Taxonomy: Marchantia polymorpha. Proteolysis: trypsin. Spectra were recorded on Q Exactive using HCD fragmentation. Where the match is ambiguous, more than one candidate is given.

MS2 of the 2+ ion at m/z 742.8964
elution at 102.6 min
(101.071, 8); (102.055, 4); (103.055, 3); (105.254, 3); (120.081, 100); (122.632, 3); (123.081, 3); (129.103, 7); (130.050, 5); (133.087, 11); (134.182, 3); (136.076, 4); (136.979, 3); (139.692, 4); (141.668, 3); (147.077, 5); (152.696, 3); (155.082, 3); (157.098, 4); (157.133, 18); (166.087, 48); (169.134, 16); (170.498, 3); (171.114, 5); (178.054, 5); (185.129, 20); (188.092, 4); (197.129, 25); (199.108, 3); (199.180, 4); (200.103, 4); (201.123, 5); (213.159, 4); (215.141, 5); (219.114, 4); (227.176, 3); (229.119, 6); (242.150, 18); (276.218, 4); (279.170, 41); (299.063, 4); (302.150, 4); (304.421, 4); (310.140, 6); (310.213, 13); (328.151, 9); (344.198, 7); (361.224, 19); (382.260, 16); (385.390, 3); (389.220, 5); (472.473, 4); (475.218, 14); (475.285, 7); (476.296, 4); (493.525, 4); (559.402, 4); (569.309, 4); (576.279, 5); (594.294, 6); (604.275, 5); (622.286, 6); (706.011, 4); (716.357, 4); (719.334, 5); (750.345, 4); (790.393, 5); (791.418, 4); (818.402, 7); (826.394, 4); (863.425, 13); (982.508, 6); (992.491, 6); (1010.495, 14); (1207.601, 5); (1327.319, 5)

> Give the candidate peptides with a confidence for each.
ALGFPTEFFPVLF - firm

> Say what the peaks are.
imm. E = 102.06, imm. F = 120.08, a2 = 157.13, y1 = 166.09, int. PV-CO = 169.13, int. LG = 171.11, b2 = 185.13, int. PV = 197.13, int. PT = 199.11, int. VL = 213.16, b3 = 242.15, y2 = 279.17, int. GFP = 302.15, int. PTE-H2O = 310.14, int. PVL = 310.21, int. PTE = 328.15, int. FPV = 344.20, a4 = 361.22, b4 = 389.22, int. FPTE = 475.22, y4 = 475.29, b6-H2O = 569.31, int. PTEFF = 622.29, b7 = 716.36, b8 = 863.43, a9 = 982.51, b9-H2O = 992.49, b9 = 1010.50

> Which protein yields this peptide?
Citrate synthase (AXG93_2024s1190, A0A176VMK4), residues 486 to 498; number of other genes with the same peptide: 3.

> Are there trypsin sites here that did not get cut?
Zero.